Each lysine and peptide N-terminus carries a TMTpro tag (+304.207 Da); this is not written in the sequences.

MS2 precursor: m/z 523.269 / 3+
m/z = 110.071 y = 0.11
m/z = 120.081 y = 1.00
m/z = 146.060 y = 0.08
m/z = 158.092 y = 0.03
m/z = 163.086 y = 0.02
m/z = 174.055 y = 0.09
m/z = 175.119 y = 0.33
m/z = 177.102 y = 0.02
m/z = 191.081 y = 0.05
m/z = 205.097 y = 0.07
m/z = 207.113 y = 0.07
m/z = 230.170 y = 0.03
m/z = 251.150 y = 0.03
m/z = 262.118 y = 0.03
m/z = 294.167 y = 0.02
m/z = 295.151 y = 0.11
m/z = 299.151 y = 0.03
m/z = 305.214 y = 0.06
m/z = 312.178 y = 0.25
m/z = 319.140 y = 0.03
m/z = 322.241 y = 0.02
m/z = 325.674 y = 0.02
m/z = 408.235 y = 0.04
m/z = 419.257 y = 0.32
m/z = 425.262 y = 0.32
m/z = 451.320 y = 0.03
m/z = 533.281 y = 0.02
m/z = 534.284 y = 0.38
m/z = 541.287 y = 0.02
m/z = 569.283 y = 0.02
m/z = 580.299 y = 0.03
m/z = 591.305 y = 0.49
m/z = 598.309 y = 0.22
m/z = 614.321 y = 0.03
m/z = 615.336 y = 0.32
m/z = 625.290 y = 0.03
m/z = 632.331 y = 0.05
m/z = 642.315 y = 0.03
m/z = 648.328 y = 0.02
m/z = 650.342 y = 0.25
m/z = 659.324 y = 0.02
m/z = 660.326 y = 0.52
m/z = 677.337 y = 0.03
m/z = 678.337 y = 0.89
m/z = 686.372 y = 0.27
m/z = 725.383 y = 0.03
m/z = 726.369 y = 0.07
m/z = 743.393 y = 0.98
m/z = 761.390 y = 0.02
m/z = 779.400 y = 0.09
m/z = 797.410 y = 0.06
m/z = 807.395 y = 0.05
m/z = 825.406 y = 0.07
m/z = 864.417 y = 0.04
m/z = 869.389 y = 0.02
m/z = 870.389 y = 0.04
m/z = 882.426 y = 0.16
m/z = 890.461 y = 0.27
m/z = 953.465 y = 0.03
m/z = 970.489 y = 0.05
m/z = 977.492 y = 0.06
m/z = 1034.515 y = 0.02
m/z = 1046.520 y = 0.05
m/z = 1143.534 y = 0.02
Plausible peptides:
1) NDGSFGAW[Trp->Kynurenin]LHR (90%)
Chemical formula: C63[13C]7H103N19[15N]2O20
Calculated monoisotopic mass: 1566.7864 Da
Intensity explained: 88%
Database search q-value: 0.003
Protein match: Complement C4-B (C4b, P01029)
Measured neutral mass: 1566.785 Da
Order not shown by the fragments: none
Fragment matches: imm. H (110.07); imm. F (120.08); y1-NH3 (158.09); y1 (175.12); int(FG-CO) (177.10); int(FG) (205.10); int(LH) (251.15); int(AW[Trp->Kynurenin]) (262.12); y2-H2O (294.17); y2-NH3 (295.15); whole tag (305.21); y2 (312.18); int(GAW[Trp->Kynurenin]) (319.14); y3-NH3 (408.24); b1 (419.26); y3 (425.26); b2 (534.28); b3 (591.31); y4-NH3 (598.31); y4 (615.34); a4 (650.34); b4-H2O (660.33); b4 (678.34); y5 (686.37); y6-NH3 (726.37); y6 (743.39); a5 (797.41); b5-H2O (807.40); b5 (825.41); b6-H2O (864.42); b6 (882.43); y7 (890.46); b7 (953.47); y8 (977.49); y9 (1034.52); b8 (1143.53)

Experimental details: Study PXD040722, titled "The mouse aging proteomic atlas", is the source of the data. The sample analysed here came from Mus musculus. Digestion was done with trypsin. Instrument: Orbitrap Fusion Lumos.